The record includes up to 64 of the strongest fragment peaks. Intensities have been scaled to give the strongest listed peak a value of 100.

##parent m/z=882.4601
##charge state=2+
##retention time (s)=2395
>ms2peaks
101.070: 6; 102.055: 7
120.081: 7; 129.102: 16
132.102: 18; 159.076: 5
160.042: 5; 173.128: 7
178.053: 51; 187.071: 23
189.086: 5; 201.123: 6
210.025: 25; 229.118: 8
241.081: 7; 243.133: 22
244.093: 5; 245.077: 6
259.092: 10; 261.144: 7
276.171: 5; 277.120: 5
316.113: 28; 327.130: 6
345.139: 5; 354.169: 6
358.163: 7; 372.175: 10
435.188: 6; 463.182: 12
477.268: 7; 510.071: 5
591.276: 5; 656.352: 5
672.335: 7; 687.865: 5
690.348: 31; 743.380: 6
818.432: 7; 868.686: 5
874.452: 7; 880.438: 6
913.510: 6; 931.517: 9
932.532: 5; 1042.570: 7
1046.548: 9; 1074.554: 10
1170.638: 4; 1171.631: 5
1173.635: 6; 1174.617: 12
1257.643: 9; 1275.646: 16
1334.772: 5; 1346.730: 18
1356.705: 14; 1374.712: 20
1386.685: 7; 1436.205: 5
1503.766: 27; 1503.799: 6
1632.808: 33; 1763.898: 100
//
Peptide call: ADEFKVKIDQTVEEL
Est. probability: 99%
Precursor error: +3.8 ppm
Intensity explained: 76%
Backbone bonds with an ion: 13 of 14
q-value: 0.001
Assignments: 101.070 = immonium Q, 102.055 = immonium E, 120.081 = immonium F, 132.102 = y1, 159.076 = a2, 173.128 = int(TV-CO), 187.071 = b2, 201.123 = int(TV), 229.118 = int(ID), 241.081 = int(EE-H2O), 243.133 = y2-H2O, 244.093 = int(DQ), 245.077 = int(DE), 259.092 = int(EE), 261.144 = y2, 276.171 = int(FK), 277.120 = int(EF), 316.113 = b3, 327.130 = int(DQT-H2O), 345.139 = int(DQT), 358.163 = int(VEE), 372.175 = y3-H2O, 435.188 = a4, 463.182 = b4, 591.276 = b5, 672.335 = b6-H2O, 687.865 = b12++, 690.348 = b6, 743.380 = b13-H2O++, 818.432 = b7, 913.510 = b8-H2O, 931.517 = b8, 1046.548 = b9, 1074.554 = y9, 1173.635 = y10, 1174.617 = b10, 1257.643 = b11-H2O, 1275.646 = b11, 1346.730 = a12, 1356.705 = b12-H2O, 1374.712 = b12, 1503.766 = b13, 1632.808 = b14, 1763.898 = p

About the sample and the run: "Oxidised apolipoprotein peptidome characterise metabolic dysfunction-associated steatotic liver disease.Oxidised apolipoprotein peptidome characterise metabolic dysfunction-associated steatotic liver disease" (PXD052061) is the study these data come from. The sample analysed here came from Homo sapiens. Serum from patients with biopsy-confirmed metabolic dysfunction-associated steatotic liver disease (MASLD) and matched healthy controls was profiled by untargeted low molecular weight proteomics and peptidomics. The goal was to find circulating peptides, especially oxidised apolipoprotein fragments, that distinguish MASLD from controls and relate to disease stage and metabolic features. The sample: material: serum. Was there a digestion step? No, the peptides were measured without protease treatment. Which instrument? Q Exactive.